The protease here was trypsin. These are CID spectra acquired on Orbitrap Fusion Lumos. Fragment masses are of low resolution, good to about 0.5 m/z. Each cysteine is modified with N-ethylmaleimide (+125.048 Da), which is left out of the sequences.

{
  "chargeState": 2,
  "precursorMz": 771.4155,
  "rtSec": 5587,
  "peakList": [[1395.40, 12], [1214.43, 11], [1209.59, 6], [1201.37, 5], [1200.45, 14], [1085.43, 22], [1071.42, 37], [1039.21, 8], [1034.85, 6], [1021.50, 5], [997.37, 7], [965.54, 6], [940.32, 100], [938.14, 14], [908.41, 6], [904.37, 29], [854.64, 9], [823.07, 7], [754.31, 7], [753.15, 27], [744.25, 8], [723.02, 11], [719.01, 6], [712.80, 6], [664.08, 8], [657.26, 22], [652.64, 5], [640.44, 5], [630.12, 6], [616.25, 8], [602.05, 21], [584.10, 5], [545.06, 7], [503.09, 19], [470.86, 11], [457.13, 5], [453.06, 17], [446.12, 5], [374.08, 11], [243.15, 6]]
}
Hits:
- EVLQ[+0.9840]MPNLIEVQK - 98%
Modified residues: deamidation on Q4
Formula: C68H116N16O22S
Calculated mass: 1540.8171 Da
Precursor error: -0.4 ppm
Explained intensity: 56%
Bond coverage: 8 of 12
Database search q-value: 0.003
Measured neutral mass: 1540.816 Da
Order taken from the database: E1-V2, P6-L8, V11-Q12
Annotated peaks: {"y3": 374.08, "b4-H2O": 453.06, "y8(2+) or b4": 470.86, "y4": 503.09, "b5-H2O": 584.10, "b5": 602.05, "y5": 616.25, "y11(2+)": 657.26, "b8-H2O": 908.41, "y8": 940.32, "b9": 1039.21, "y9": 1071.42, "y10": 1200.45, "y10 isotope": 1201.37, "b12": 1395.40}